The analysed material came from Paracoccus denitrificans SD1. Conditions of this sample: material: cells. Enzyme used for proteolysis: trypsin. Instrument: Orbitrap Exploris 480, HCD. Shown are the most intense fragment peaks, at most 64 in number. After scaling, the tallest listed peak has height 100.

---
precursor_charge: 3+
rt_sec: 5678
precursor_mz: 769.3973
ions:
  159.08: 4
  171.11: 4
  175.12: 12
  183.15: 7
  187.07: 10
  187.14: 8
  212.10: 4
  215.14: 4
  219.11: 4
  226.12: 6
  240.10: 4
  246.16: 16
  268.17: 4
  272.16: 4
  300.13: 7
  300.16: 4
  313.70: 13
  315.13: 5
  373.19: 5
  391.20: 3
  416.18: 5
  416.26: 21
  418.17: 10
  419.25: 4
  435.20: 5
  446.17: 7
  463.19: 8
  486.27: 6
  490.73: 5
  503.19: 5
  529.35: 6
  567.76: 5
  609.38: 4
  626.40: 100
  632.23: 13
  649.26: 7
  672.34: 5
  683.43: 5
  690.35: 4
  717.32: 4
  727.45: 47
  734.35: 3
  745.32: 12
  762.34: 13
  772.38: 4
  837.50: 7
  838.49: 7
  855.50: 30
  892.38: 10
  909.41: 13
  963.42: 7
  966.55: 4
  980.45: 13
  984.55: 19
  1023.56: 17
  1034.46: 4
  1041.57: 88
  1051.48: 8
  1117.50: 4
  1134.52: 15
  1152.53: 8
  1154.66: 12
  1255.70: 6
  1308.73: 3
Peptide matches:
#1 AGGNYGEIFAATIGEQTPIGLAR (secure, 99%)
Precursor error: -0.1 ppm
Bond coverage: 17 of 22
Source protein: L-aspartate-binding protein / L-glutamate-binding protein / L-glutamine-binding protein / L-asparagine-binding protein (Pden_0793, A1B061)
Organism: Paracoccus denitrificans
Measured neutral mass: 2305.170 Da
Residues the ladder does not order: A1-N4, G6-E7, G20-L21
Annotated peaks:
internal GE-CO 159.08
internal IG 171.11
y1 175.12
internal GE 187.07
internal TI-CO 187.14
internal TI 215.14
internal FA 219.11
y2 246.16
internal PIG 268.17
internal TIG 272.16
b4 300.13
y6++ 313.70
internal GEQ 315.13
internal FAAT 391.20
internal GEQT 416.18
y4 416.26
y8-H2O++ 419.25
a5 435.20
b5-NH3 446.17
b5 463.19
b6-NH3 503.19
y5 529.35
y6-NH3 609.38
y6 626.40
b7-NH3 632.23
b7 649.26
y7 727.45
a8 734.35
b8-NH3 745.32
b8 762.34
y8-H2O 837.50
y8 855.50
b9-NH3 892.38
b9 909.41
b10-NH3 963.42
b10 980.45
y9 984.55
y10-H2O 1023.56
b11-NH3 1034.46
y10 1041.57
b11 1051.48
b12-H2O 1134.52
b12 1152.53
y11 1154.66
y12 1255.70
y13-H2O 1308.73